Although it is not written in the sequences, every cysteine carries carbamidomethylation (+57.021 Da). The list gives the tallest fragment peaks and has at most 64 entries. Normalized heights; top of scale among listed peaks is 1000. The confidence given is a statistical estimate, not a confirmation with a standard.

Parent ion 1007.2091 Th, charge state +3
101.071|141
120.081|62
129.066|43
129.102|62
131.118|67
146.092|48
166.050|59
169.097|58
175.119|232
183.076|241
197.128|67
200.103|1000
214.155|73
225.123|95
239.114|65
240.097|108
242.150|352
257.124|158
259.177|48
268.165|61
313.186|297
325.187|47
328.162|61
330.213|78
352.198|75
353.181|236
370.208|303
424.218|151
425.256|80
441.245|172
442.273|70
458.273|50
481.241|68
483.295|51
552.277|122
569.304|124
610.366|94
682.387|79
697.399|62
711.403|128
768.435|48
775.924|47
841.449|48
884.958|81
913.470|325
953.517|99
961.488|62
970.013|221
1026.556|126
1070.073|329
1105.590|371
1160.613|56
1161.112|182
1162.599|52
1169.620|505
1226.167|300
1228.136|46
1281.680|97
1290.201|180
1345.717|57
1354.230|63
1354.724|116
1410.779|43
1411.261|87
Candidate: AQLQQIQASLLGSMEQALRGQASPAPAVR
Est. probability: 0.99
Molecular formula: C128H219N41O41S
Share of listed intensity explained: 84%
Bonds covered: 20 of 28
Source protein: Hexokinase-3 (HK3, P52790)
Position in protein: 45-73
Organism: Homo sapiens
Assignments: {"175.119": "y1", "442.273": "y4", "610.366": "y6", "697.399": "y7", "768.435": "y8", "953.517": "y10", "711.403": "y14²⁺", "775.924": "y15²⁺", "841.449": "y16²⁺", "884.958": "y17²⁺", "913.470": "y18²⁺", "970.013": "y19²⁺", "1026.556": "y20²⁺", "1070.073": "y21²⁺", "1105.590": "y22²⁺", "1169.620": "y23²⁺", "1226.167": "y24²⁺", "1290.201": "y25²⁺", "1354.230": "y26²⁺", "200.103": "b2", "313.186": "b3", "441.245": "b4", "569.304": "b5", "682.387": "b6", "1160.613": "y23-H2O²⁺", "1161.112": "y23-NH3²⁺", "1281.680": "y25-NH3²⁺", "1345.717": "y26-NH3²⁺", "183.076": "b2-NH3", "424.218": "b4-NH3", "552.277": "b5-NH3", "169.097": "PA internal", "214.155": "QL-CO internal", "242.150": "QL internal", "257.124": "QQ internal", "268.165": "PAV internal", "353.181": "SPAP internal", "370.208": "QLQ internal", "483.295": "LQQI internal", "101.071": "immonium Q", "1354.724": "y26²⁺ isotope"}

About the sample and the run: Organism of origin: Homo sapiens. Sample conditions: material: primary macrophages; treatment: uninfected; time: 6 h; extract: phosphopeptide enrichment (iron affinity); method: Q Exactive positive DDA top10 HCD, 110 min gradient. Enzymatic digestion was performed using trypsin. Fragmentation was done with HCD.